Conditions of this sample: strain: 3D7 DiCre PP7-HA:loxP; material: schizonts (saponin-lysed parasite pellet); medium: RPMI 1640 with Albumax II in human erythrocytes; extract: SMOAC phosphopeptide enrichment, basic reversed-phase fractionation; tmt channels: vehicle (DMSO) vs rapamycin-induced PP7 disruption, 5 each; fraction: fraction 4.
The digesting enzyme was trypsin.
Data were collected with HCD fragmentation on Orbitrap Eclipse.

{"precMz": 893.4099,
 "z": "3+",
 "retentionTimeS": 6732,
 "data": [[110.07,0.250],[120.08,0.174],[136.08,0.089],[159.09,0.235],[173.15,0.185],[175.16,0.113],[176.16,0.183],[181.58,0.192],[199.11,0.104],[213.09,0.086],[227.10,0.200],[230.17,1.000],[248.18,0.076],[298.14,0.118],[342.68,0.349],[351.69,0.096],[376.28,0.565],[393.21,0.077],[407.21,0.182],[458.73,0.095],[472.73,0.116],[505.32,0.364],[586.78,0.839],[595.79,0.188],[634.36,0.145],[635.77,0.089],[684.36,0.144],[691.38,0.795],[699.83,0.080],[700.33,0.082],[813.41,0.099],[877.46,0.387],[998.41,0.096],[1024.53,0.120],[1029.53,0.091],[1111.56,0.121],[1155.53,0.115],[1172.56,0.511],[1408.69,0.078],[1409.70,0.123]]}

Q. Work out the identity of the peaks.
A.
y1 +K(tmt): 376.28
y2 +E: 505.32
y3 +E: 634.36
y4 +G: 691.38
y5 +W: 877.46
y6 +F: 1024.53
y7 +S: 1111.56
y10 +PEA: 1408.69
b8^2: 635.77
b4-H3PO4: 684.36
b4-H3PO4^2: 342.68
b5-H3PO4: 813.41
b5-H3PO4^2: 407.21
b6-H3PO4^2: 472.73
b8-H3PO4: 1172.56
b8-H3PO4^2: 586.78
b10-H3PO4^2: 699.83
internal-PE-CO: 199.11
internal-DP: 213.09
internal-PE: 227.10
internal-PEA: 298.14
imm. F: 120.08
imm. W: 159.09
intact tag: 230.17
b10-H3PO4^2+i: 700.33
y10+i: 1409.70

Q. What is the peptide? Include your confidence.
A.
  (tmt)-S(ph)RNDEMLDPEASFWGEEK(tmt) (99%)

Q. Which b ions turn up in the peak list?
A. b8.

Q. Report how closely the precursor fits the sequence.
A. The calculated m/z is 893.4118, so the error is -2.2 ppm.